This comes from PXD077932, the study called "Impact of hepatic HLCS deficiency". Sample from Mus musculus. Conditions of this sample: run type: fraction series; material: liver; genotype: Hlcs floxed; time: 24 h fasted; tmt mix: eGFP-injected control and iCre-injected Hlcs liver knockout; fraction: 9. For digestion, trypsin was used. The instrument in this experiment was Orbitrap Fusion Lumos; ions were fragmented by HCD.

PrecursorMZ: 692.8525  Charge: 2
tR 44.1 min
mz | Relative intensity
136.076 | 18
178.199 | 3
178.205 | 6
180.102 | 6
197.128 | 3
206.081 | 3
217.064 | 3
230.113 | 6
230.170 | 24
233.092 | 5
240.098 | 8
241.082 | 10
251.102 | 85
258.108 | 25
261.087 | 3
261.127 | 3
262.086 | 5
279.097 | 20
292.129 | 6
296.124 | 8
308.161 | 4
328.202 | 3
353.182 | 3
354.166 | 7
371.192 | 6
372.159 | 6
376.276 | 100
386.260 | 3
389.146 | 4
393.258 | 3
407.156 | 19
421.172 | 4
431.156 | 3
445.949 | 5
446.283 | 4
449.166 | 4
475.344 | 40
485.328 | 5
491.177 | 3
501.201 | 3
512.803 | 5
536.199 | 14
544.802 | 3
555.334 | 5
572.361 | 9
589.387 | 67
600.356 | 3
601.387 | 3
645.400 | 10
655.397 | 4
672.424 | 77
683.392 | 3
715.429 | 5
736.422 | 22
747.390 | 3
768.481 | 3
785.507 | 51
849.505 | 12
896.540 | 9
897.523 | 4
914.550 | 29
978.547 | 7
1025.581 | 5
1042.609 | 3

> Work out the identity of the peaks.
  136.076 imm(Y)
  230.113 QE-CO internal
  230.170 cleaved tag
  240.098 QE-H2O internal
  251.102 a2
  258.108 QE internal
  261.087 b2-H2O
  261.127 LM[Oxidation] internal
  262.086 M[Oxidation]N internal
  279.097 b2
  292.129 YQ internal
  353.182 QEL-H2O internal
  371.192 QEL internal
  376.276 y1
  389.146 b3-H2O
  407.156 b3
  421.172 YQE internal
  475.344 y2
  536.199 b4
  544.802 y7-H2O++
  572.361 y3-NH3
  589.387 y3
  672.424 y4-CH4SO
  736.422 y4
  785.507 y5-CH4SO
  849.505 y5
  914.550 y6-CH4SO
  978.547 y6
  1042.609 y7-CH4SO

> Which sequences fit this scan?
  DYQELM[Oxidation]NVK[TMT6plex] (confidence 0.99)

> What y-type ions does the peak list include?
y1, y2, y3, y4, y5 and y6.